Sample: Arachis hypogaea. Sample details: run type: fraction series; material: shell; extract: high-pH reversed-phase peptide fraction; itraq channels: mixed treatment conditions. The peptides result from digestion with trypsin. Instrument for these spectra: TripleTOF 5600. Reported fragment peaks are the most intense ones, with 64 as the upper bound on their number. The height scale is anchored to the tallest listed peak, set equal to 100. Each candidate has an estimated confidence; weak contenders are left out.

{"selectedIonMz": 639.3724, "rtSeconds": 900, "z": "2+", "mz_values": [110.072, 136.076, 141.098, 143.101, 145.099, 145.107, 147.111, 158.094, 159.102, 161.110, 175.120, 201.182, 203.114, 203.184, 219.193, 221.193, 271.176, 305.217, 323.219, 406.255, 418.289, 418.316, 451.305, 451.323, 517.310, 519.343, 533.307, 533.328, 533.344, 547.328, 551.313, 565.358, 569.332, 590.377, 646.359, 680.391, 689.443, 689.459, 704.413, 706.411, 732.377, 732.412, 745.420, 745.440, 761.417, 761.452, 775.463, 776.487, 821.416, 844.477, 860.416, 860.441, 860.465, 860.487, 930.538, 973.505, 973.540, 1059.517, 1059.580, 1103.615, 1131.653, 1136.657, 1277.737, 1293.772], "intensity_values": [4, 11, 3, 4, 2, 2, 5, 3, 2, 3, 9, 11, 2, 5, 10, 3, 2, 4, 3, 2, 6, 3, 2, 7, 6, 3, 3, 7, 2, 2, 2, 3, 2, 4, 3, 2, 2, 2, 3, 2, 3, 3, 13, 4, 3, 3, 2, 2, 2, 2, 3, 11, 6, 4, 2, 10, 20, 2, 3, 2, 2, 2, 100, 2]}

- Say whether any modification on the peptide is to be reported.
  Reportable modification: yes; an iTRAQ 8-plex tag on the N-terminus.

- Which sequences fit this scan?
  [iTRAQ8plex]-IDVETQLR (prob. 99%)

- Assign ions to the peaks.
  y1+ +R 175.120
y4+ +TQL 517.310
y5+ +E 646.359
y6+ +V 745.420
y7+ +D 860.441
b1+ +[iTRAQ8plex]-I 418.289
b2+ +D 533.328
b7+ 1103.615
y1-NH3+ 158.094
y2-NH3+ 271.176
b5-H2O+ 844.477
b6-NH3+ 973.505
parent+ 1277.737

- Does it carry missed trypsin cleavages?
  Missed sites: 0.

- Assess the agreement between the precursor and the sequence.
  That is an error of +0.7 ppm, since the calculated m/z is 639.3720.